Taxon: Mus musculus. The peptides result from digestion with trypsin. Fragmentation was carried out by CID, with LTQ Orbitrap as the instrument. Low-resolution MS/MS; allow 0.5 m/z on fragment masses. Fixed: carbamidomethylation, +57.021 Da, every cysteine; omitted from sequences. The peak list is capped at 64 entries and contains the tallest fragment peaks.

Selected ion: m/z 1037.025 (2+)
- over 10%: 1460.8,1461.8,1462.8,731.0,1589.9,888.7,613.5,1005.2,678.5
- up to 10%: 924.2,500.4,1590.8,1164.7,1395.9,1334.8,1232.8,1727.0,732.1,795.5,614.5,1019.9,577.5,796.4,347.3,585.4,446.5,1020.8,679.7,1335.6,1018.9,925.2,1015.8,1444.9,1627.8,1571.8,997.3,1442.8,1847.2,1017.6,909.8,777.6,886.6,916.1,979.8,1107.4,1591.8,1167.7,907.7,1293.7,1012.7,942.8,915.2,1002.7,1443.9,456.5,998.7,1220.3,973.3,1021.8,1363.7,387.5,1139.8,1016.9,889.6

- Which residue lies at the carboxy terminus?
  It is arginine (R).

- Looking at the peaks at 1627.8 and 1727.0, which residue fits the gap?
  The gap amounts to 99.2; the matching residue is valine (V) at residue mass 99.1.

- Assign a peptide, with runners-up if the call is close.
  1. LIAWEPAQEEEVTMVTAR 99%

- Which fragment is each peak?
  y3 347.3; y4 446.5; y5 577.5; y6 678.5; y7 777.6; y10 1164.7; y12 1363.7; y13 1460.8; y13++ 731.0; y14 1589.9; y14++ 795.5; y15++ 888.7; y16++ 924.2; b5 613.5; b10 1167.7; b12 1395.9; b14 1627.8; b15 1727.0; y9-H2O 1017.6; y13-H2O 1442.8; y14-H2O 1571.8; a4 456.5; a5 585.4; a10 1139.8; b5 M+1 614.5; y6 M+1 679.7; y13 M+1 1461.8; y14 M+1 1590.8